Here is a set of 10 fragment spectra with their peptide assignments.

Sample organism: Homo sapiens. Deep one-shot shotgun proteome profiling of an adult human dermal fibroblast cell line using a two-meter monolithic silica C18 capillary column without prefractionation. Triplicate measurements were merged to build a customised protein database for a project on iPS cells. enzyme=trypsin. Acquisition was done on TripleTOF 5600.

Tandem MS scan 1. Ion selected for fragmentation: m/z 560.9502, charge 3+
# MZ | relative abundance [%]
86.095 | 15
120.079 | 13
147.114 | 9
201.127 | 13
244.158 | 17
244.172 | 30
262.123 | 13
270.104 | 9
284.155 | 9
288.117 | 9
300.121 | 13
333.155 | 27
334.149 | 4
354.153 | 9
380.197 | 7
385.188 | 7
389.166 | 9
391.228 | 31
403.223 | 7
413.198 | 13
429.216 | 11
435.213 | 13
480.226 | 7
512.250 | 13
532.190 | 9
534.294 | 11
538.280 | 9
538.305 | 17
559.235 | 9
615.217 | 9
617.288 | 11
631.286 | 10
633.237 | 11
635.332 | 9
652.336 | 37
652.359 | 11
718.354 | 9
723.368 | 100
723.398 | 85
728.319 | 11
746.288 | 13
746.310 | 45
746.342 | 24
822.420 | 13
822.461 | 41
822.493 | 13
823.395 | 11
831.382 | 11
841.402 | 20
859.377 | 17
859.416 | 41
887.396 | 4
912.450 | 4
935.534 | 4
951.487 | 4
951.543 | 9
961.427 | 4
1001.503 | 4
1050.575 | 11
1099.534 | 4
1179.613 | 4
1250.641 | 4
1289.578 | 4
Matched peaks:
imm(L/I)	86.095
imm(F)	120.079
y1	147.114
b3-18	284.155
int SEA	288.117
int ANF	333.155
int TSEA	389.166
y3	391.228
y7-17(2+)	403.223
b4-18	413.198
int ANFF	480.226
y4	538.305
b6	631.286
y5	652.336
b7-18	728.319
b7	746.310
y7	822.461
b8-18	841.402
b8	859.416
y8	935.534
y9	1050.575
y10	1179.613
y11	1250.641
Putative peptide: ITSEAEDLVANFFPK
Confidence in the match: very high
Theoretical neutral mass: 1679.8407 Da; Mass error: -7.1 ppm; Intensity explained: 40%; Stretches of unproven order: I1-E4, V9-A10, F13-P14

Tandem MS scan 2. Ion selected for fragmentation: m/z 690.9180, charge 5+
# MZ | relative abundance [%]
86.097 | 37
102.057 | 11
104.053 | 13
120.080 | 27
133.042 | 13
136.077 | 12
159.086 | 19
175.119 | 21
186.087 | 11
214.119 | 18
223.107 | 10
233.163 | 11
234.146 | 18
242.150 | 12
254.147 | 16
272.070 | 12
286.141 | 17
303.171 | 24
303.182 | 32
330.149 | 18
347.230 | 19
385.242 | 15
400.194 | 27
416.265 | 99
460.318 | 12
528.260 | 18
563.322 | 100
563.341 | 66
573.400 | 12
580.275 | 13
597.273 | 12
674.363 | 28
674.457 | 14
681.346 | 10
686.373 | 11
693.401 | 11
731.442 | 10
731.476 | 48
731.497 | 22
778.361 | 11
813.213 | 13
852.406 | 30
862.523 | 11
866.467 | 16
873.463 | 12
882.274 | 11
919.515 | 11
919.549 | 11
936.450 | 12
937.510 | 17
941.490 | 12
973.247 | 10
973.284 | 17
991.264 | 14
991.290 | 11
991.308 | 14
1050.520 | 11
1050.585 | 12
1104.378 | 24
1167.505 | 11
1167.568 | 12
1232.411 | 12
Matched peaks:
imm(L/I)	86.097
imm(M)	104.053
imm(F)	120.080
imm(C(cam))	133.042
y2	234.146
b2-18	272.070
y3	347.230
y4	460.318
y5	573.400
y6	674.457
y7	731.476
b6-18	813.213
y8	862.523
y9	919.515
b7-18	973.247
b7	991.264
b9	1232.411
Putative peptide: EC[+57.0215]EHC[+57.0215]DC[+57.0215]LQGFQLTHSLGGGTGSGMGTLLISK
Confidence in the match: high
Theoretical neutral mass: 3449.5472 Da; Mass error: +1.8 ppm; Intensity explained: 24%; Stretches of unproven order: E1-C7, L8-Q9, G10-S23, S31-K32

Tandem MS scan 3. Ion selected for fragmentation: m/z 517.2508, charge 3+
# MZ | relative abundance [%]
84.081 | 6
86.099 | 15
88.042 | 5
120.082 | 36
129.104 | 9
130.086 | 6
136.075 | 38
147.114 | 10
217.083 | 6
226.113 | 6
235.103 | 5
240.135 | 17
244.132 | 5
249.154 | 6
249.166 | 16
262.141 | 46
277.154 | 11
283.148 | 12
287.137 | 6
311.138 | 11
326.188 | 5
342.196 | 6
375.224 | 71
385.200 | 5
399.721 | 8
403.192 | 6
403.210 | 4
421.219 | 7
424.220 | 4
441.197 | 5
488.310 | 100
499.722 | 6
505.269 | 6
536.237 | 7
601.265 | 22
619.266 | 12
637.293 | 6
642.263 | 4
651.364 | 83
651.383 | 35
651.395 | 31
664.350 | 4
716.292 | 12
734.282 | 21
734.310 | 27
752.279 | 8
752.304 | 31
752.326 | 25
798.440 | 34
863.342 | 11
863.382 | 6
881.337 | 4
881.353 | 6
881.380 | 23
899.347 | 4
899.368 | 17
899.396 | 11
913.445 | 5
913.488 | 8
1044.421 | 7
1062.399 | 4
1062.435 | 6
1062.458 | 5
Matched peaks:
imm(K-17)	84.081
imm(L/I)	86.099
imm(F)	120.082
y1-17	130.086
imm(Y)	136.075
y1	147.114
int DT	217.083
b2-18	240.135
y2-18	244.132
y2	262.141
int YI	277.154
int FY	311.138
y5(2+)	326.188
y3	375.224
y6(2+)	399.721
b3-18	403.192
int FYI	424.220
y4	488.310
int YILD	505.269
b4	536.237
b5-18	619.266
b5	637.293
y5	651.364
b6-18	734.310
b6	752.304
y6	798.440
b7-18	881.380
b7	899.368
b8-18	1044.421
b8	1062.435
Putative peptide: EKYDTDFYILDK
Confidence in the match: very high
Theoretical neutral mass: 1548.7348 Da; Mass error: -2.7 ppm; Intensity explained: 67%; Stretches of unproven order: E1-D4

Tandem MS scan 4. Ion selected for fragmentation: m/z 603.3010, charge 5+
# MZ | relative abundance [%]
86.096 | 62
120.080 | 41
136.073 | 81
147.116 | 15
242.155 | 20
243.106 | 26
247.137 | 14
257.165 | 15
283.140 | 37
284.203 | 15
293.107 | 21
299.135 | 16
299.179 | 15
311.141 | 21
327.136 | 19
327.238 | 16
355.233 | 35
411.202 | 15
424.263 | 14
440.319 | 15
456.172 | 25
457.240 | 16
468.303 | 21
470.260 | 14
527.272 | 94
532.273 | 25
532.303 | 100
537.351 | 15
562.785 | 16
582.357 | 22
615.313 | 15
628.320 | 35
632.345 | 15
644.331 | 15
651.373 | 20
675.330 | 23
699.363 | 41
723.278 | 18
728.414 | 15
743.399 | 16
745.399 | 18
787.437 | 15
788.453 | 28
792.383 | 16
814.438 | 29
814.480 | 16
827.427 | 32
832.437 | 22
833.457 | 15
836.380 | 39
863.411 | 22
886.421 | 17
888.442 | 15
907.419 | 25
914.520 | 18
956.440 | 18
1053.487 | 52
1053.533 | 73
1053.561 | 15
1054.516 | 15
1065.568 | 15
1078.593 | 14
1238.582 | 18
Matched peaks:
imm(L/I)	86.096
imm(F)	120.080
imm(Y)	136.073
int NAP	283.140
a4	327.238
b4	355.233
y10(2+)	562.785
b6	582.357
y5	628.320
y12-17(2+)	675.330
y6	699.363
b8-18	814.438
y7	827.427
y15(2+)	886.421
y9	1053.533
b10	1078.593
y11	1238.582
Putative peptide: LGLALNYSVFYYEIQNAPEQAC[+57.0215]HLAK
Confidence in the match: high
Theoretical neutral mass: 3011.4851 Da; Mass error: -5.5 ppm; Intensity explained: 36%; Stretches of unproven order: L1-A4, L5-N6, Y7-F10, Y12-Q15, P18-E19, C22-K26

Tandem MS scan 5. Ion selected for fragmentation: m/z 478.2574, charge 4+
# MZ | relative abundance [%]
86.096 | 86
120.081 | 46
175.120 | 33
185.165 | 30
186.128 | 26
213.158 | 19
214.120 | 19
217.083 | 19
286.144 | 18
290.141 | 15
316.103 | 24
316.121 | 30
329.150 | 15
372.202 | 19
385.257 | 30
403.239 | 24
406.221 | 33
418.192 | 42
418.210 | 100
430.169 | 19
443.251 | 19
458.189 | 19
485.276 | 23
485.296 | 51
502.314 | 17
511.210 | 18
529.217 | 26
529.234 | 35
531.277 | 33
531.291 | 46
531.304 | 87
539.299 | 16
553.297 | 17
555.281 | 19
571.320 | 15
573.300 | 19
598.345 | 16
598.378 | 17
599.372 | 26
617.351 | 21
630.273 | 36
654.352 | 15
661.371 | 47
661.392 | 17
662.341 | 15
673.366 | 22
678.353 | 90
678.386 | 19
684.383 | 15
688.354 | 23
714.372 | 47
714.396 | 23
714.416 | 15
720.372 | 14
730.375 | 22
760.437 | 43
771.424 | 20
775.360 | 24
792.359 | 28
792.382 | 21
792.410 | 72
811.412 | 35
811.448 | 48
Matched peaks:
imm(L/I)	86.096
y1	175.120
a2	185.165
b2	213.158
y2	290.141
y7(2+)	406.221
y4-17	485.276
b6-18	553.297
b6	571.320
b7	684.383
y6	714.372
b8	771.424
Putative peptide: VLAGETLSVNDPPDVLDR
Confidence in the match: high
Theoretical neutral mass: 1908.9793 Da; Mass error: +11.1 ppm; Intensity explained: 19%; Stretches of unproven order: V1-L2, A3-T6, V9-D11, P13-L16

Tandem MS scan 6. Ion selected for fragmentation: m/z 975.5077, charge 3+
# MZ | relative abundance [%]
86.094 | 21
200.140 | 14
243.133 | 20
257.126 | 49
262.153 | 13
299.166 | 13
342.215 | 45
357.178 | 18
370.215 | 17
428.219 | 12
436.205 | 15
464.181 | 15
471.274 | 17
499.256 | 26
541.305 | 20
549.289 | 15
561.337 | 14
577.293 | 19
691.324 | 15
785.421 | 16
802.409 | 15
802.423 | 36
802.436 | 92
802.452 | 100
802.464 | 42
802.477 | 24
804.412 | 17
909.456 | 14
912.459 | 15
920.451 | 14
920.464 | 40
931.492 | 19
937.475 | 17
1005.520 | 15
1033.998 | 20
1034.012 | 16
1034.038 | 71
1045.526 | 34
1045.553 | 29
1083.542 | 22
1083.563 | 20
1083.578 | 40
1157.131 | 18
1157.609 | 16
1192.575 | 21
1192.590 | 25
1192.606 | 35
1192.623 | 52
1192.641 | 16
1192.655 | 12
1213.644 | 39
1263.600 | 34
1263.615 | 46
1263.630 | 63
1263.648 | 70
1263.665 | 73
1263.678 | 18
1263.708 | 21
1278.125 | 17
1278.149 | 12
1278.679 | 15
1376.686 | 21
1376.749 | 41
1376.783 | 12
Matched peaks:
imm(L/I)	86.094
b4	257.126
y2	262.153
a5	342.215
int GGIE	357.178
b5	370.215
b6	499.256
y5	561.337
y8-17	785.421
y8	802.436
y18(2+)	920.451
y9	931.492
y20(2+)	1005.520
y21(2+)	1034.012
y10	1045.526
y22(2+)	1083.542
y11	1192.590
y24(2+)	1213.644
y12	1263.630
y25(2+)	1278.149
Putative peptide: AAGGIELFVGGIGPDGHIAFNEPGSSLVSR
Confidence in the match: high
Theoretical neutral mass: 2923.4828 Da; Mass error: +6.3 ppm; Intensity explained: 32%; Stretches of unproven order: A1-G4, L7-F8, G11-I12, G13-I18, P23-S25, S26-V28, S29-R30

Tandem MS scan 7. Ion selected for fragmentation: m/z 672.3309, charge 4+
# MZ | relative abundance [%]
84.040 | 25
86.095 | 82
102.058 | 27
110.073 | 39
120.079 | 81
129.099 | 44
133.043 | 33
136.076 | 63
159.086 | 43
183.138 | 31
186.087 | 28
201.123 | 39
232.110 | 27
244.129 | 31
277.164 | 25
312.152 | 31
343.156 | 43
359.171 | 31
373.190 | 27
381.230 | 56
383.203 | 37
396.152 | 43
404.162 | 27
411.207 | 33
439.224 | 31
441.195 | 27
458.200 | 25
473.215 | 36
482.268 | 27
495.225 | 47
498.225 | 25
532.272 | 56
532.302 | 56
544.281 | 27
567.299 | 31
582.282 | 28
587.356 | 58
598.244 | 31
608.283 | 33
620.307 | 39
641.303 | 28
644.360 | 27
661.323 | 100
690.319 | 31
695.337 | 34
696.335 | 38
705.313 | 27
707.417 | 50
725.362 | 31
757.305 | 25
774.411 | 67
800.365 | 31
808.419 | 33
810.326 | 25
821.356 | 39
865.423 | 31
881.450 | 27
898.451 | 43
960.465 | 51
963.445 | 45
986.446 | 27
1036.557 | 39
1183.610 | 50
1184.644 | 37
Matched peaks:
imm(L/I)	86.095
imm(H)	110.073
imm(F)	120.079
imm(C(cam))	133.043
imm(Y)	136.076
int VGS	244.129
b3	312.152
y3	381.230
b5	498.225
y7	707.417
y10	1036.557
y11	1183.610
Putative peptide: [-17.0265]-QTVADQVLVGSYC[+57.0215]VFSNQGGLVHPK
Confidence in the match: high
Theoretical neutral mass: 2685.3221 Da; Mass error: -10.3 ppm; Intensity explained: 24%; Stretches of unproven order: Q1-V3, A4-D5, Q6-V14, S16-Q18, G19-V22, H23-K25

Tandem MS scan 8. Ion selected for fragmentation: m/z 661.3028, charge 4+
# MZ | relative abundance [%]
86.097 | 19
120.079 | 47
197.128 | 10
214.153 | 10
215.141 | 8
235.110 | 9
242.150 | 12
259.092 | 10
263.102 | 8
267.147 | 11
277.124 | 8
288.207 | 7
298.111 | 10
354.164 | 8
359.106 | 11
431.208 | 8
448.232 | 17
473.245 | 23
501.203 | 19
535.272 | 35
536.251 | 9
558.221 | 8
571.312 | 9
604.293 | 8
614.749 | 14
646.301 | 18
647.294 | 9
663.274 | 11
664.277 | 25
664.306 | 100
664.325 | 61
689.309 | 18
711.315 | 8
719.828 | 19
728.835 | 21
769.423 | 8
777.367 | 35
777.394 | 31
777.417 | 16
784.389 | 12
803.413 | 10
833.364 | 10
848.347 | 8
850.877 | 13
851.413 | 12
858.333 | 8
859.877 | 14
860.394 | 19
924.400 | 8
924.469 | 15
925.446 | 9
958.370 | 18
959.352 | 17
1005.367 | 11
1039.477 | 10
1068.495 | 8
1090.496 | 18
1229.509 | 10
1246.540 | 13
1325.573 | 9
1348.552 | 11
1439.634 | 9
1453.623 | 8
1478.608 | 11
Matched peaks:
imm(L/I)	86.097
imm(F)	120.079
a2	214.153
int FD-28	235.110
b2	242.150
int EE	259.092
int FD	263.102
y2	288.207
b3-17	354.164
y3-17	431.208
y3	448.232
y4	535.272
b11-18(2+)	614.749
y5-18	646.301
y5-17	647.294
b12-18(2+)	663.274
y5	664.306
b13-18(2+)	719.828
b13(2+)	728.835
y6	777.394
b15-18(2+)	850.877
b15(2+)	859.877
b16-18(2+)	924.400
y7	924.469
y8	1039.477
b11-17	1229.509
b11	1246.540
b12-18	1325.573
b13-17	1439.634
Putative peptide: QLEEEDGSRDSPLFDFIESC[+57.0215]LR
Confidence in the match: high
Theoretical neutral mass: 2641.1966 Da; Mass error: -5.5 ppm; Intensity explained: 51%; Stretches of unproven order: Q1-L2, E3-S11, P12-L13, L21-R22

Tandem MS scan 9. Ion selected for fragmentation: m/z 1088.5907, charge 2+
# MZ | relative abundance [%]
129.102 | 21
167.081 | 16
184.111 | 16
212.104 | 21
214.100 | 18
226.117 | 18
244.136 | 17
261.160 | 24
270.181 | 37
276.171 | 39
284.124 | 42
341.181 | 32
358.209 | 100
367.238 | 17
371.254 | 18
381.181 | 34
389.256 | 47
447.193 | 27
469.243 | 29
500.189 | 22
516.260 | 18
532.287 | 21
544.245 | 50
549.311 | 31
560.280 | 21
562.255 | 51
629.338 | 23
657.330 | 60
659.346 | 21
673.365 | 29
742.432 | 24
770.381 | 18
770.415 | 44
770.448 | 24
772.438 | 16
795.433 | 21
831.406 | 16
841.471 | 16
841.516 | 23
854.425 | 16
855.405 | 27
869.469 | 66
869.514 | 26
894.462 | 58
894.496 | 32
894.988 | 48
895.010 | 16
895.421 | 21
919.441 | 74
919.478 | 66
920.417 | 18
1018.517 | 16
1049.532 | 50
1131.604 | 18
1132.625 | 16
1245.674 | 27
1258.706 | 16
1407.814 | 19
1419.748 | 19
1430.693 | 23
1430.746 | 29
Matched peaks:
y1-18	129.102
y2	261.160
b2	276.171
int PGE	284.124
y3-17	341.181
y3	358.209
b3	389.256
y4-18	469.243
y16(2+)	894.462
y8	919.441
y9	1018.517
y10	1131.604
Putative peptide: FKLPPGEYILVPSTFEPNK
Confidence in the match: high
Theoretical neutral mass: 2175.1616 Da; Mass error: +2.4 ppm; Intensity explained: 27%; Stretches of unproven order: F1-K2, P4-I9, P12-E16, N18-K19

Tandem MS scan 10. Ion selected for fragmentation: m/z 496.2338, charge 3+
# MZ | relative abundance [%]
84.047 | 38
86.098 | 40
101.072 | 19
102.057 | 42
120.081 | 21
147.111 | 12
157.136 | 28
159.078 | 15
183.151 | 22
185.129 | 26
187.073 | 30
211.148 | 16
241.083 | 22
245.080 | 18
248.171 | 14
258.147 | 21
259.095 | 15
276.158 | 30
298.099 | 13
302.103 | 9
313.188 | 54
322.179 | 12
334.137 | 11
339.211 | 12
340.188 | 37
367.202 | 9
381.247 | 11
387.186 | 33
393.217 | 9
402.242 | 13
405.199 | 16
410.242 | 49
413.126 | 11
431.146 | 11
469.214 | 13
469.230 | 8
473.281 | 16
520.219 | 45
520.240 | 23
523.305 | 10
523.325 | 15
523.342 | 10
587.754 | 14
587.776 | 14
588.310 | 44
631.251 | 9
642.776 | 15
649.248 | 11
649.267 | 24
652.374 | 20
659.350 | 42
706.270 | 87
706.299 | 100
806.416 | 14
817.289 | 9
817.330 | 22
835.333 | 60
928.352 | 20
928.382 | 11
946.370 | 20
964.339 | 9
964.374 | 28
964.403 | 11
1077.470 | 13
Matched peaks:
imm(L/I)	86.098
imm(Q)	101.072
imm(E)	102.057
y1	147.111
a2	157.136
int EG-28	159.078
b2	185.129
int EG	187.073
int EE-18	241.083
y2-18	258.147
int EE	259.095
y2	276.158
b3	313.188
int PLE-18	322.179
int PLE	340.188
y3-18	387.186
b4-17	393.217
y3	405.199
b4	410.242
int EGED	431.146
int PLEE	469.230
y4	520.219
b5	523.325
y10(2+)	587.754
y5-18	631.251
y11-18(2+)	642.776
y5	649.267
b6	652.374
y6	706.299
y7-18	817.330
y7	835.333
y8-18	946.370
y8	964.374
y9	1077.470
Putative peptide: ALQPLEEGEDEEK
Confidence in the match: very high
Theoretical neutral mass: 1485.6835 Da; Mass error: -2.6 ppm; Intensity explained: 62%; Stretches of unproven order: A1-L2